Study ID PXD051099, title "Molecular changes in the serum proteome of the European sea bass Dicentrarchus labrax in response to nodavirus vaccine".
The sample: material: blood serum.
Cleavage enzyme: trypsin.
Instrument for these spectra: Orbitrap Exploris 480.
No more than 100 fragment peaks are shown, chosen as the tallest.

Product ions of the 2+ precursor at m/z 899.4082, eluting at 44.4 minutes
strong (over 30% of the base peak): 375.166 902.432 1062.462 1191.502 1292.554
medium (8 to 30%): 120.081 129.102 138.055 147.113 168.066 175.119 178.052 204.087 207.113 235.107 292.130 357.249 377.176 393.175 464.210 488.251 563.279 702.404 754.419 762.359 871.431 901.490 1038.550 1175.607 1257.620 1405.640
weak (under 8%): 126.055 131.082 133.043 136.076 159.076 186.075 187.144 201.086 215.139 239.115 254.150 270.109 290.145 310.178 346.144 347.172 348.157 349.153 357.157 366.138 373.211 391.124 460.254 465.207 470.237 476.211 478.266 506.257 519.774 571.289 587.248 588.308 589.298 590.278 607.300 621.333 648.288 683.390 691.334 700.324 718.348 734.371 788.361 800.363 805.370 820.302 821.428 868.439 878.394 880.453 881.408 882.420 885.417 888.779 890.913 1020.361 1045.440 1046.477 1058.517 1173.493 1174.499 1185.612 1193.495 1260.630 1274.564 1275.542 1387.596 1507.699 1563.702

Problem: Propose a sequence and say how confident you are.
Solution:
* SFGTITEC(+57.02)PNQVSSDR | 99%

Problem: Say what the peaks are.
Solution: 1292.554: y(11), 902.432: y(8), 1062.462: y(9), 1191.502: y(10), 375.166: b(4)-H2O, 207.113: a(2), 464.210: y(4), 1405.640: y(12), 235.107: b(2), 393.175: b(4), 175.119: y(1), 563.279: y(5), 488.251: b(5)-H2O, 292.130: b(3), 120.081: imm. F, 377.176: y(3), 1563.702: y(14), 133.043: imm. C(cam), 1275.542: y(11)-NH3, 159.076: int(GT), 1174.499: y(10)-H2O iso1, 1173.493: y(10)-H2O, 215.139: int(TI), 187.144: int(TI-CO), 478.266: a(5), 290.145: y(2), 587.248: y(10)-H2O++, 805.370: y(7), 885.417: y(8)-NH3, 589.298: b(6)-H2O, 506.257: b(5), 691.334: y(6), 1045.440: y(9)-NH3, 131.082: int(GT-CO), 607.300: b(6), 788.361: y(7)-NH3, 718.348: b(7)-H2O

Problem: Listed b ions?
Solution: b2, b3, b4, b5 and b6.

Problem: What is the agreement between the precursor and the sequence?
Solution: Calculated m/z 899.4072 implies an error of +1.1 ppm.

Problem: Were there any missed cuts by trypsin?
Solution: None.

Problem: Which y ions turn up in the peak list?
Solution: y1, y2, y3, y4, y5, y6, y7, y8, y9, y10, y11, y12 and y14.